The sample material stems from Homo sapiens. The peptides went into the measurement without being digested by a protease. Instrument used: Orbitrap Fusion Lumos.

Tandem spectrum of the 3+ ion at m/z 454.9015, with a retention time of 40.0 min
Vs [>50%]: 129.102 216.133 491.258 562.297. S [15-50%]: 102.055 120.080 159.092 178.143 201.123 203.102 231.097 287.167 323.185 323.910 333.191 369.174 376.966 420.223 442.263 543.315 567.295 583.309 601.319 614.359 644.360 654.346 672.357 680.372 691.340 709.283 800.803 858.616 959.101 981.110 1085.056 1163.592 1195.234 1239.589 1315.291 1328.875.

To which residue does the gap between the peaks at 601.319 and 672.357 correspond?
gap=71.038; residue=alanine (A); residue mass=71.037

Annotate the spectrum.
333.191 (y2 +KW); 420.223 (y3 +S); 491.258 (y4 +A); 562.297 (y5 +A); 691.340 (y6 +E); 231.097 (b2 +TE); 601.319 (b5 +KEL); 672.357 (b6 +A); 583.309 (b5-H2O); 654.346 (b6-H2O); 203.102 (a2); 644.360 (a6); 442.263 (internal KELA); 102.055 (imm. E); 159.092 (imm. W)

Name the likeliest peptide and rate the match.
TEKELAEAASKW (high, 99%)

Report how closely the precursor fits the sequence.
Error in ppm: 0.0 (calculated m/z 454.9015).